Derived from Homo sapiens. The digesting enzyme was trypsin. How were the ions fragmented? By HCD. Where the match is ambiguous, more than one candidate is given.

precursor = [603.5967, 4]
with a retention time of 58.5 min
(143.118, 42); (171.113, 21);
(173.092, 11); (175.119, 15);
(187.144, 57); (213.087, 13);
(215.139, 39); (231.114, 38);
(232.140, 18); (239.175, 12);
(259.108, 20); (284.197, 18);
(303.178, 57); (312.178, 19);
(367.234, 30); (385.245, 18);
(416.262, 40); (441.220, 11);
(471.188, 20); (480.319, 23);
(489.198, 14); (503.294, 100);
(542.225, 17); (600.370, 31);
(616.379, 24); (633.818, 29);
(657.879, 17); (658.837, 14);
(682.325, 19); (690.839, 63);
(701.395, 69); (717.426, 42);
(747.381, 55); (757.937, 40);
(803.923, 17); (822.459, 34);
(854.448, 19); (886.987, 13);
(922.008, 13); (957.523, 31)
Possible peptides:
#1 GLITIAAQELSDNRVITLSLAGR [99%]
Modifications: none; Monoisotopic mass: 2410.3544 Da; Share of listed intensity explained: 66%; Bonds covered: 17 of 22; Observed mass: 2410.358 Da; Order not fixed by the main ion series: G1-L2, A7-Q8, N13-I16
Explained peaks: 143.118 -> a2 | 171.113 -> b2 | 175.119 -> y1 | 187.144 -> int. IT-CO | 215.139 -> int. IT | 232.140 -> y2 | 284.197 -> b3 | 303.178 -> y3 | 367.234 -> b4-H2O | 385.245 -> b4 | 416.262 -> y4 | 480.319 -> b5-H2O | 503.294 -> y5 | 600.370 -> y11^2 | 616.379 -> y6 | 657.879 -> y12^2 | 701.395 -> y13^2 | 717.426 -> y7 | 757.937 -> y14^2 | 822.459 -> y15^2 | 922.008 -> y17^2 | 957.523 -> y18^2